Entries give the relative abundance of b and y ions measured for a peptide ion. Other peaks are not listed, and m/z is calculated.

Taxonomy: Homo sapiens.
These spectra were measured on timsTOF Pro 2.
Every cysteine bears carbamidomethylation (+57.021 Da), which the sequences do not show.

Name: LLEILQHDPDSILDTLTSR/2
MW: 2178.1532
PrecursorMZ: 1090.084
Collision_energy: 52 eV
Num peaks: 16
227.175 69 b2
356.218 61 b3
469.302 100 b4
577.330 46 y5
582.386 71 b5
692.357 44 y6
710.445 62 b6
805.441 88 y7
847.504 46 b7
918.525 56 y8
962.531 6 b8
1005.557 61 y9
1174.610 63 b10
1217.637 35 y11
1332.664 18 y12
1469.723 48 y13

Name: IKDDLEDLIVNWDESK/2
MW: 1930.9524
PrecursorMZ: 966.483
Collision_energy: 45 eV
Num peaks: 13
234.145 43 y2
363.187 62 y3
472.240 55 b4
585.324 81 b5
664.294 68 y5
778.337 53 y6
829.394 59 b7
877.405 21 y7
942.478 29 b8
990.489 26 y8
1103.573 64 y9
1154.630 12 b10
1218.600 100 y10

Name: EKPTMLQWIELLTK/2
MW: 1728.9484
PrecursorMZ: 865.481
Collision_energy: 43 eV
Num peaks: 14
248.160 66 y2
355.198 58 b3
361.245 71 y3
474.329 60 y4
587.286 46 b5
603.371 47 y5
716.455 43 y6
828.428 77 b7
902.535 100 y7
1014.508 53 b8
1030.593 51 y8
1143.677 47 y9
1256.634 25 b10
1472.818 21 y12

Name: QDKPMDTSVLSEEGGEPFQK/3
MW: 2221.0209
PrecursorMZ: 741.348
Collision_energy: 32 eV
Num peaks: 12
519.293 61 y4
648.335 36 y5
705.357 39 y6
715.308 52 b6
762.378 100 y7
852.375 53 b16^2
891.421 35 y8
903.388 46 b8
1002.456 45 b9
1107.495 35 y10
1220.579 4 y11
1319.648 20 y12

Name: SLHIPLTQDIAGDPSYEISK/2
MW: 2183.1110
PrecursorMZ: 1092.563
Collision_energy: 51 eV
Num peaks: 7
338.182 89 b3
451.266 96 b4
476.271 60 y4
661.403 100 b6
823.420 57 y7
938.447 60 y8
1066.505 69 y10

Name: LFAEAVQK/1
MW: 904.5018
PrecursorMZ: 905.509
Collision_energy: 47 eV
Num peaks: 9
332.197 68 b3
374.240 89 y3
445.277 91 y4
461.239 88 b4
532.277 61 b5
574.320 100 y5
631.345 95 b6
645.357 93 y6
759.404 42 b7

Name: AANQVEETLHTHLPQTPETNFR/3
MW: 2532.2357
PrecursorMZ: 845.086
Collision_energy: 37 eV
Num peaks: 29
385.183 61 b4
484.251 52 b5
545.270 83 y9^2
597.791 83 b11^2
601.812 88 y10^2
666.321 49 y5
720.865 44 y12^2
722.863 54 b13^2
742.337 34 b7
763.373 70 y6
789.395 69 y13^2
835.418 63 b15^2
843.384 39 b8
845.937 67 y14^2
864.421 19 y7
885.942 19 b16^2
896.460 52 y15^2
960.982 72 y16^2
992.480 37 y8
998.990 100 b18^2
1025.503 25 y17^2
1075.037 79 y18^2
1089.532 19 y9
1093.527 31 b10
1139.067 63 y19^2
1194.575 35 b11
1202.616 30 y10
1339.675 28 y11
1577.782 37 y13

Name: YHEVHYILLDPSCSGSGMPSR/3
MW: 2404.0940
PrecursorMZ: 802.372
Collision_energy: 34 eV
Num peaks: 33
301.130 39 b2
359.204 38 y3
415.185 35 b6^2
430.172 43 b3
469.695 44 y9^2
471.727 46 b7^2
490.244 21 y4
528.269 95 b8^2
529.241 33 b4
547.266 32 y5
561.737 100 y11^2
584.811 23 b9^2
619.250 70 y12^2
634.298 37 y6
642.325 59 b10^2
666.299 31 b5
690.851 37 b11^2
691.319 30 y7
732.334 35 y14^2
778.351 46 y8
829.363 21 b6
857.898 47 b14^2
938.382 21 y9
942.447 23 b7
958.436 39 b17^2
1023.956 11 b18^2
1025.414 34 y10
1055.531 32 b8
1122.467 50 y11
1168.615 25 b9
1237.494 26 y12
1283.642 35 b10
1350.578 25 y13

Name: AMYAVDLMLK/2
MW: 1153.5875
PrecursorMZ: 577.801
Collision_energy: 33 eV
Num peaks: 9
366.148 55 b3
504.321 12 y4
536.254 36 b5
619.348 47 y5
718.417 100 y6
789.454 39 y7
895.405 27 b8
952.517 34 y8
1083.558 20 y9